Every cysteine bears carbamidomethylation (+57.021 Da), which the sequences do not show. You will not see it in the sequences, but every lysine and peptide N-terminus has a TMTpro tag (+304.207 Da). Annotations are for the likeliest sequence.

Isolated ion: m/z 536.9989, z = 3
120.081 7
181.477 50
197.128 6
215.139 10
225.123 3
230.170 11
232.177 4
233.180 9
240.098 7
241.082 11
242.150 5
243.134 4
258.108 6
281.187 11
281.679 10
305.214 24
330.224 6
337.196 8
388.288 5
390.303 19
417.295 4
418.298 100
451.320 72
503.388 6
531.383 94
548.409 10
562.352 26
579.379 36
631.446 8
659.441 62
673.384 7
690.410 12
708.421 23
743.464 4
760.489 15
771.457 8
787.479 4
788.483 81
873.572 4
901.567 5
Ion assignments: internal EL-CO 215.139 | internal EL-H2O 225.123 | internal QE-H2O 240.098 | internal LQ 242.150 | internal EL 243.134 | internal QE 258.108 | y2-NH3²⁺ 281.679 | tag ion 305.214 | a1 390.303 | b1 418.298 | y1 451.320 | a2 503.388 | b2 531.383 | y2-NH3 562.352 | y2 579.379 | a3 631.446 | b3 659.441 | y3-H2O 690.410 | y3 708.421 | a4 760.489 | b4-NH3 771.457 | b4 788.483 | a5 873.572 | b5 901.567
Likeliest peptide: LLQELEQK (confidence 0.99)
Intensity explained: 80%
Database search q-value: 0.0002
Protein: Coiled-coil domain-containing protein 92 (Ccdc92, Q8VDN4)
Species: Mus musculus
Neutral mass: 1607.975 Da

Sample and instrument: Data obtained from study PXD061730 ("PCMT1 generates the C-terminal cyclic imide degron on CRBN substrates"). Organisms in this study: Homo sapiens and Mus musculus. Experimental condition: run type: fraction series; material: hippocampus; tmt channels: wild type and Crbn knockout mice (4 each); fraction: 10. Proteolysis was carried out with trypsin. MS/MS on Orbitrap Eclipse, fragmentation by HCD.